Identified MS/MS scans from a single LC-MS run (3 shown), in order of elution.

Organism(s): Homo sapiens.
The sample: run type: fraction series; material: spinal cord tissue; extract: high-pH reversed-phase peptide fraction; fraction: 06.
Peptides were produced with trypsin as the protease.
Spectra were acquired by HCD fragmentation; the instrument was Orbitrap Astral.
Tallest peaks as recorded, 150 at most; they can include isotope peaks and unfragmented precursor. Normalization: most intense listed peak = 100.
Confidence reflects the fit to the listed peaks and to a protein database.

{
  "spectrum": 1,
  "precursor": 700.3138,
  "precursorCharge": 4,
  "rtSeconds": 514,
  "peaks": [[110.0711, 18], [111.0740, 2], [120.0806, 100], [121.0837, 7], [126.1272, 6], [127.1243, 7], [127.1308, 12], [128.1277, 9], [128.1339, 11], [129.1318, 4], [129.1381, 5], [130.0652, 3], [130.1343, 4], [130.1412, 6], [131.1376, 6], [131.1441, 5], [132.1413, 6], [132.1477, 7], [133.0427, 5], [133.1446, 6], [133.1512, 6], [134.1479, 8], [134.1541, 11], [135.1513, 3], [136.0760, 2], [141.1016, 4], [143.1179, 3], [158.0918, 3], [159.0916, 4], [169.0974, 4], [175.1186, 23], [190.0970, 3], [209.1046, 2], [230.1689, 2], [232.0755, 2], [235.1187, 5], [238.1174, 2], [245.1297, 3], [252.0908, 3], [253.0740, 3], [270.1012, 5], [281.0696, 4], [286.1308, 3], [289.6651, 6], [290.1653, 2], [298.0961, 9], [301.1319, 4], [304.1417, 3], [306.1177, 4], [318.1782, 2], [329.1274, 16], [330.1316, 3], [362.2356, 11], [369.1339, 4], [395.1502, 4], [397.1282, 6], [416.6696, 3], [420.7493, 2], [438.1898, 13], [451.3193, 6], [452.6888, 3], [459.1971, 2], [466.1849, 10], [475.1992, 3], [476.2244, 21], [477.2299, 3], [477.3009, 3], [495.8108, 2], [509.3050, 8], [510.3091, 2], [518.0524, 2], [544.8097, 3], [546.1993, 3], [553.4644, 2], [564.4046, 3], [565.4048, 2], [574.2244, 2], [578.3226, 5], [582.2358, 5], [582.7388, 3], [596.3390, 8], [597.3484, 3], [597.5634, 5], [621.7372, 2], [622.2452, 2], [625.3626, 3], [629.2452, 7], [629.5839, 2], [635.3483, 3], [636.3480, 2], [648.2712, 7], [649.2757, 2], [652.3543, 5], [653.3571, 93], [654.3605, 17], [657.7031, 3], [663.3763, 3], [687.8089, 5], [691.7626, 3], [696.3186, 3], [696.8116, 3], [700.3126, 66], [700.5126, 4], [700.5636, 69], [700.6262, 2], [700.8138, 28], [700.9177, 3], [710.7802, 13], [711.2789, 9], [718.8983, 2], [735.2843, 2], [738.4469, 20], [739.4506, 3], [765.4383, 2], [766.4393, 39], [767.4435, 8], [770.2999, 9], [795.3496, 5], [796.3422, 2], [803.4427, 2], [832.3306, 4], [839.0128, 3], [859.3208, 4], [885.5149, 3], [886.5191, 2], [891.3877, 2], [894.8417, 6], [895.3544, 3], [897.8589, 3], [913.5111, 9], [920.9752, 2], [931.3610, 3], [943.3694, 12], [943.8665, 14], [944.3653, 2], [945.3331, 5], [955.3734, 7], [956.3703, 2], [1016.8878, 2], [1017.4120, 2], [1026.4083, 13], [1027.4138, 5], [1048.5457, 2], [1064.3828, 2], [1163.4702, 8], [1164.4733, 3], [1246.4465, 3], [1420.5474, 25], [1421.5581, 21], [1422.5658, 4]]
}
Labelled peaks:
m/z 110.0711: imm(H)
m/z 111.0740: imm(H) isotope
m/z 120.0806: imm(F)
m/z 121.0837: imm(F) isotope
m/z 126.1272: reporter ion
m/z 127.1243: reporter ion
m/z 127.1308: reporter ion
m/z 128.1277: reporter ion
m/z 128.1339: reporter ion
m/z 129.1318: reporter ion
m/z 129.1381: reporter ion
m/z 130.1343: reporter ion
m/z 130.1412: reporter ion
m/z 131.1376: reporter ion
m/z 131.1441: reporter ion
m/z 132.1413: reporter ion
m/z 132.1477: reporter ion
m/z 133.0427: imm(C(cam))
m/z 133.1446: reporter ion
m/z 133.1512: reporter ion
m/z 134.1479: reporter ion
m/z 134.1541: reporter ion
m/z 135.1513: reporter ion
m/z 141.1016: int(PA-CO)
m/z 158.0918: y1-NH3
m/z 159.0916: imm(W)
m/z 169.0974: int(PA)
m/z 175.1186: y1
m/z 209.1046: int(HA)
m/z 232.0755: int(AC[+57.0215])
m/z 235.1187: int(HP)
m/z 245.1297: int(FP)
m/z 270.1012: int(C[+57.0215]H-CO)
m/z 298.0961: int(C[+57.0215]H)
m/z 318.1782: int(GIF)
m/z 329.1274: int(PAC[+57.0215])
m/z 330.1316: int(PAC[+57.0215]) isotope
m/z 362.2356: b1
m/z 369.1339: int(AC[+57.0215]H)
m/z 395.1502: int(C[+57.0215]HP)
m/z 459.1971: y3-NH3
m/z 466.1849: int(PAC[+57.0215]H)
m/z 476.2244: y3
m/z 477.2299: y3 isotope
m/z 509.3050: b2
m/z 510.3091: b2 isotope
m/z 574.2244: y4-NH3
m/z 578.3226: b3-H2O
m/z 582.2358: y9++
m/z 582.7388: y9++ isotope
m/z 596.3390: b3
m/z 625.3626: a4
m/z 629.2452: y15+++
m/z 629.5839: y15+++ isotope
m/z 635.3483: b4-H2O
m/z 636.3480: b4-H2O isotope
m/z 648.2712: y5
m/z 649.2757: y5 isotope
m/z 653.3571: b4
m/z 654.3605: b4 isotope
m/z 700.3126: precursor++++
m/z 700.5636: precursor++++ isotope
m/z 700.8138: precursor++++ 2nd isotope
m/z 710.7802: y11++
m/z 711.2789: y11++ isotope
m/z 738.4469: a5
m/z 739.4506: a5 isotope
m/z 766.4393: b5
m/z 767.4435: b5 isotope
m/z 770.2999: y12-H2O++
m/z 795.3496: y6
m/z 859.3208: y13++
m/z 885.5149: a6
m/z 886.5191: a6 isotope
m/z 894.8417: y14++
m/z 913.5111: b6
m/z 943.3694: y15++
m/z 943.8665: y15++ isotope
m/z 944.3653: y15++ 2nd isotope
m/z 955.3734: y7
m/z 956.3703: y7 isotope
m/z 1016.8878: y16++
m/z 1026.4083: y8
m/z 1027.4138: y8 isotope
m/z 1163.4702: y9
m/z 1164.4733: y9 isotope
m/z 1420.5474: y11
m/z 1421.5581: y11 isotope
m/z 1422.5658: y11 2nd isotope
Matches: {"[+304.2071]-GFSGIFPAC[+57.0215]HPC[+57.0215]HAC[+57.0215]FGDWDR": "very high, 99%"}
Modifications: a TMTpro tag on the N-terminus, carbamidomethylation on C9, carbamidomethylation on C12 and carbamidomethylation on C15
Molecular formula: C118[13C]7H173N33[15N]2O33S3
Mass error: -0.4 ppm
Species: Homo sapiens

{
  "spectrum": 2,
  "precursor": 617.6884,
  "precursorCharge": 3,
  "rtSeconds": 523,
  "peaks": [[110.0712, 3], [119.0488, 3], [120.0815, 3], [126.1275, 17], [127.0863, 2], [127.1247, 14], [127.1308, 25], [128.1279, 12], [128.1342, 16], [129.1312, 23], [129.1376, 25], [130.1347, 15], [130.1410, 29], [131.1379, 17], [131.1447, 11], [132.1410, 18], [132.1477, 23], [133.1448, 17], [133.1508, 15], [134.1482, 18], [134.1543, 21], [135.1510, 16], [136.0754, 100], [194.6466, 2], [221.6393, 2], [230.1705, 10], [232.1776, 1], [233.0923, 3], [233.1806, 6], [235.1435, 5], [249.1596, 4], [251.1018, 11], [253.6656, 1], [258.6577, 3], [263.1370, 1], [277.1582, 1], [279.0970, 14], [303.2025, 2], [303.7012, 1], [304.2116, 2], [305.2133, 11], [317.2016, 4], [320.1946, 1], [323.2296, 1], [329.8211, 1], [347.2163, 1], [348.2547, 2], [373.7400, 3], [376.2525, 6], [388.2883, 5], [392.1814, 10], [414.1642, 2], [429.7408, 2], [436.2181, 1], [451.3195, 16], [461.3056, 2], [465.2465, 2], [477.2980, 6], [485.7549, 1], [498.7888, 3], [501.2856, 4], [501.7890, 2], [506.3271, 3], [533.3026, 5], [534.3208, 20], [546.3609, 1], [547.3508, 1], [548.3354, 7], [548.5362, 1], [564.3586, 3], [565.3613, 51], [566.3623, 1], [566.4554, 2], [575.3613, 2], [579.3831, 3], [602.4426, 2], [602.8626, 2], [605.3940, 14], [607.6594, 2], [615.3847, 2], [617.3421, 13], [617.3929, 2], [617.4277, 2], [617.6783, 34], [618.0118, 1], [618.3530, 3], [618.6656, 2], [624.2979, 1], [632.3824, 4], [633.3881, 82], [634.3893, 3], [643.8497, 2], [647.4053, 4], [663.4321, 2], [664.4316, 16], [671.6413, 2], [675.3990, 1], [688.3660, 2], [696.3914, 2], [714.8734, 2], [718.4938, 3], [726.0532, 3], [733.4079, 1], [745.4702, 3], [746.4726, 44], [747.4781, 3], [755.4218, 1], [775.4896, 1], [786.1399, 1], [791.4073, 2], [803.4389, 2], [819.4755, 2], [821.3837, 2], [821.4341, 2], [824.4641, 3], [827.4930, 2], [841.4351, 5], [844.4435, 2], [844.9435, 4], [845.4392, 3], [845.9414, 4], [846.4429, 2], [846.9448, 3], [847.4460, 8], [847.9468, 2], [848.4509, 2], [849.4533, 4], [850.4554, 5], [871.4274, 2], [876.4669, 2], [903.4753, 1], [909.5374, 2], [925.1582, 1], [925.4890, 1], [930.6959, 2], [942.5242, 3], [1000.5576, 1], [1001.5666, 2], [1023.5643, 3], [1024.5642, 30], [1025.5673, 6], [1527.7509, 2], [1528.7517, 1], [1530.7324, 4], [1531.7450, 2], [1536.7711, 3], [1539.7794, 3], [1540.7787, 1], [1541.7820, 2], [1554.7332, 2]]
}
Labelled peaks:
m/z 126.1275: reporter ion
m/z 127.1247: reporter ion
m/z 127.1308: reporter ion
m/z 128.1279: reporter ion
m/z 128.1342: reporter ion
m/z 129.1312: reporter ion
m/z 129.1376: reporter ion
m/z 130.1347: reporter ion
m/z 130.1410: reporter ion
m/z 131.1379: reporter ion
m/z 131.1447: reporter ion
m/z 132.1410: reporter ion
m/z 132.1477: reporter ion
m/z 133.1448: reporter ion
m/z 133.1508: reporter ion
m/z 134.1482: reporter ion
m/z 134.1543: reporter ion
m/z 135.1510: reporter ion
m/z 136.0754: imm(Y)
m/z 235.1435: int(YV-CO)
m/z 251.1018: int(YD-CO)
m/z 263.1370: int(YV)
m/z 279.0970: int(YD)
m/z 305.2133: intact tag
m/z 348.2547: a1
m/z 376.2525: b1
m/z 392.1814: int(LYD)
m/z 451.3195: y1
m/z 477.2980: b2
m/z 506.3271: a3
m/z 534.3208: b3
m/z 547.3508: y2-H2O
m/z 548.3354: y2-NH3
m/z 565.3613: y2
m/z 566.3623: y2 isotope
m/z 605.3940: a4
m/z 615.3847: b4-H2O
m/z 633.3881: b4
m/z 634.3893: b4 isotope
m/z 647.4053: y3-NH3
m/z 664.4316: y3
m/z 746.4726: b5
m/z 747.4781: b5 isotope
m/z 827.4930: y4
m/z 909.5374: b6
m/z 942.5242: y5
m/z 1024.5642: b7
m/z 1025.5673: b7 isotope
Matches: {"[+304.2071]-ATGVLYDYVNK[+304.2071]": "very high, 99%"}
Modifications: a TMTpro tag on the N-terminus and a TMTpro tag on K11
Molecular formula: C73[13C]14H137N15[15N]4O24
Mass error: -0.1 ppm
Species: Homo sapiens

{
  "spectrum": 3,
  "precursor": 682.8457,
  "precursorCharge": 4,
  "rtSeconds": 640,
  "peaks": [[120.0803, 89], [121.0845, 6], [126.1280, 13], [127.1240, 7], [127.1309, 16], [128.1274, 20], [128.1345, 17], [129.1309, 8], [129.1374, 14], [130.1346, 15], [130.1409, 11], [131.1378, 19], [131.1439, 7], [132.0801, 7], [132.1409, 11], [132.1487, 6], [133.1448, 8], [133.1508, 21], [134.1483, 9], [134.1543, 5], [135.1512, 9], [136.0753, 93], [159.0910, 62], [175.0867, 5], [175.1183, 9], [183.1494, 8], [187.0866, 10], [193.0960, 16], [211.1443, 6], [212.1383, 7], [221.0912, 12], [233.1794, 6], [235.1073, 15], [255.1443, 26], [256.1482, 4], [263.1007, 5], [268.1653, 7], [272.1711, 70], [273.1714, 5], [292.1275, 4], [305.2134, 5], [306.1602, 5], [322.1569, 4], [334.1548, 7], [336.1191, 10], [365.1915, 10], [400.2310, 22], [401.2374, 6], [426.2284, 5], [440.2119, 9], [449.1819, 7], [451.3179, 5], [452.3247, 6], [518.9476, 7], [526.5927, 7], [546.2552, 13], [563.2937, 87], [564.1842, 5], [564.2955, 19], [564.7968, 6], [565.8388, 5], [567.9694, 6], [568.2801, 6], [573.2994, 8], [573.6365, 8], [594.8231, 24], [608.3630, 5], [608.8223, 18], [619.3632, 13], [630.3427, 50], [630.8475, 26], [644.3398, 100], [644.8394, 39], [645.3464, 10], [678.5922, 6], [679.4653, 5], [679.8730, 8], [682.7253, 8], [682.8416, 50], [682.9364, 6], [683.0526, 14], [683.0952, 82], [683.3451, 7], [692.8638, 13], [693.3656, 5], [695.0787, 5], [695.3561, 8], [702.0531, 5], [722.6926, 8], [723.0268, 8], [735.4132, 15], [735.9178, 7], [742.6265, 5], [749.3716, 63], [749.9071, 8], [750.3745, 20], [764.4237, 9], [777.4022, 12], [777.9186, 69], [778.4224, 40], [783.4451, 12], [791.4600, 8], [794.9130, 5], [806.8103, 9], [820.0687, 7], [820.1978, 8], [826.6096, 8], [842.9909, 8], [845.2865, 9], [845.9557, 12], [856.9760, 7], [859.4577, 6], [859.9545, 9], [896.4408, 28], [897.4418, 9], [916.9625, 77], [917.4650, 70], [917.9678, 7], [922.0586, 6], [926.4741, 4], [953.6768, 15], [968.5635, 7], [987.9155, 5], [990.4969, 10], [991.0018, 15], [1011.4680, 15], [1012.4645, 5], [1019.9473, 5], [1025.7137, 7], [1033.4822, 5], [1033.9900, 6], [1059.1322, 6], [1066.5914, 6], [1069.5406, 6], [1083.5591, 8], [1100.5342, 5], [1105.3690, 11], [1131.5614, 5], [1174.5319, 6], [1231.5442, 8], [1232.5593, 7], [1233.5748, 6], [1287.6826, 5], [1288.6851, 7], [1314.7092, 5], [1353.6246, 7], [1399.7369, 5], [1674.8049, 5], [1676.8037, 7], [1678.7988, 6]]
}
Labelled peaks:
m/z 120.0803: imm(F)
m/z 121.0845: imm(F) isotope
m/z 126.1280: reporter ion
m/z 127.1240: reporter ion
m/z 127.1309: reporter ion
m/z 128.1274: reporter ion
m/z 128.1345: reporter ion
m/z 129.1309: reporter ion
m/z 129.1374: reporter ion
m/z 130.1346: reporter ion
m/z 130.1409: reporter ion
m/z 131.1378: reporter ion
m/z 131.1439: reporter ion
m/z 132.1409: reporter ion
m/z 132.1487: reporter ion
m/z 133.1448: reporter ion
m/z 133.1508: reporter ion
m/z 134.1483: reporter ion
m/z 134.1543: reporter ion
m/z 135.1512: reporter ion
m/z 136.0753: imm(Y)
m/z 159.0910: imm(W)
m/z 175.1183: y1
m/z 183.1494: int(PL-CO)
m/z 193.0960: int(GY-CO)
m/z 211.1443: int(PL)
m/z 221.0912: int(GY)
m/z 235.1073: int(DF-CO)
m/z 255.1443: y2-NH3
m/z 256.1482: y2-NH3 isotope
m/z 263.1007: int(DF)
m/z 268.1653: int(PLG)
m/z 272.1711: y2
m/z 273.1714: y2 isotope
m/z 292.1275: int(YQ)
m/z 305.2134: intact tag
m/z 306.1602: int(FW-CO)
m/z 334.1548: int(FW)
m/z 336.1191: int(GYD)
m/z 400.2310: y3
m/z 401.2374: y3 isotope
m/z 440.2119: y6-NH3++
m/z 449.1819: int(DFW)
m/z 546.2552: int(PLGYD)
m/z 563.2937: y4
m/z 564.2955: y4 isotope
m/z 573.2994: b8++
m/z 608.8223: b9++
m/z 644.3398: b10++
m/z 644.8394: b10++ isotope
m/z 645.3464: b10++ 2nd isotope
m/z 678.5922: precursor-NH3++++
m/z 682.8416: precursor++++
m/z 683.0952: precursor++++ isotope
m/z 683.3451: precursor++++ 2nd isotope
m/z 692.8638: b11++
m/z 693.3656: b11++ isotope
m/z 749.3716: y5
m/z 750.3745: y5 isotope
m/z 777.9186: b13++
m/z 778.4224: b13++ isotope
m/z 859.4577: b14++
m/z 859.9545: b14++ isotope
m/z 896.4408: y6
m/z 897.4418: y6 isotope
m/z 916.9625: b15++
m/z 917.4650: b15++ isotope
m/z 917.9678: b15++ 2nd isotope
m/z 990.4969: b16++
m/z 991.0018: b16++ isotope
m/z 1011.4680: y7
m/z 1012.4645: y7 isotope
m/z 1174.5319: y8
m/z 1231.5442: y9
m/z 1287.6826: b10
m/z 1288.6851: b10 isotope
Matches: {"[+304.2071]-GTWERPGGAAPLGYDFWYQPR": "very high, 99%"}
Modifications: a TMTpro tag on the N-terminus
Molecular formula: C122[13C]7H179N31[15N]2O33
Mass error: +0.7 ppm
Species: Homo sapiens